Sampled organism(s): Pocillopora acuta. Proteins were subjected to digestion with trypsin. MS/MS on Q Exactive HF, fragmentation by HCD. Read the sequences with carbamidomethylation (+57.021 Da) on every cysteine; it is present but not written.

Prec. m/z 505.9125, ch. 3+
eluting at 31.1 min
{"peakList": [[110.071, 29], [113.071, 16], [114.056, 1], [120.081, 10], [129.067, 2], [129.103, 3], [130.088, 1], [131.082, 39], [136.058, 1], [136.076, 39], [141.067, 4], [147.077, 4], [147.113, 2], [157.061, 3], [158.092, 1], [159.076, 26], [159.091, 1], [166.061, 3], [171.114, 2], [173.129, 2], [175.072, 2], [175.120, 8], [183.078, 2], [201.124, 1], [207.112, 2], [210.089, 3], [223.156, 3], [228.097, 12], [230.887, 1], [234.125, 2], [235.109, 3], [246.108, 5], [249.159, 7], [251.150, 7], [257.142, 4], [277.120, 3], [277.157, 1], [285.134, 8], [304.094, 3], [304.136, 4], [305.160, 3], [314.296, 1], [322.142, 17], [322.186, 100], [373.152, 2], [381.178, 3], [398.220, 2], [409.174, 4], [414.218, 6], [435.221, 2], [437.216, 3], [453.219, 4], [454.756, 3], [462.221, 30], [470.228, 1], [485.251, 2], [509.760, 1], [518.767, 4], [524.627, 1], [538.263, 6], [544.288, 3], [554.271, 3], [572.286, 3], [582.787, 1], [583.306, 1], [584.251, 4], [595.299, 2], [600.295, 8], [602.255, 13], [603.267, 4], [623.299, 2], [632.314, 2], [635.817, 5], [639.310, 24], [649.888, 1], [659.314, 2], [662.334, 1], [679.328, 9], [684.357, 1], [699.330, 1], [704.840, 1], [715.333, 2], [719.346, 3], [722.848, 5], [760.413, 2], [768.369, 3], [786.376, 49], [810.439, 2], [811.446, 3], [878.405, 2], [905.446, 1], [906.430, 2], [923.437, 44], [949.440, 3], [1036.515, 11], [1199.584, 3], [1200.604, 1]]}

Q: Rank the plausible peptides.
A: ASSAYIHFTTDFR (0.99)

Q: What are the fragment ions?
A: imm. H 110.07, imm. F 120.08, a2 131.08, imm. Y 136.08, b2-H2O 141.07, int. SS-CO 147.08, int. SS-H2O 157.06, y1-NH3 158.09, b2 159.08, int. SS 175.07, y1 175.12, int. AY-CO 207.11, int. IH-CO 223.16, b3-H2O 228.10, int. AY 235.11, b3 246.11, int. YI-CO 249.16, int. IH 251.15, int. HF-CO 257.14, int. YI 277.16, int. HF 285.13, y2-NH3 305.16, int. SAY 322.14, y2 322.19, int. IHF 398.22, int. SSAY 409.17, int. SAYI 435.22, y3 437.22, y7-H2O++ 453.22, y7++ 462.22, int. AYIH 485.25, y8-H2O++ 509.76, y8++ 518.77, y4 538.26, y9++ 600.30, y10++ 635.82, y5 639.31, y11++ 679.33, y12++ 722.85, y6-H2O 768.37, y6 786.38, y7 923.44, y8 1036.52, y9 1199.58

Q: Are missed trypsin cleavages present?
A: No.

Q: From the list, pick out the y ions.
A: y1, y2, y3, y4, y5, y6, y7, y8, y9, y10, y11 and y12.

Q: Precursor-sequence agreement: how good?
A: The calculated m/z is 505.9124, so the error is +0.2 ppm.

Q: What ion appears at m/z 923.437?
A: At m/z 923.437 the ion is y7, which denotes the last 7 residues (HFTTDFR), charge 1+.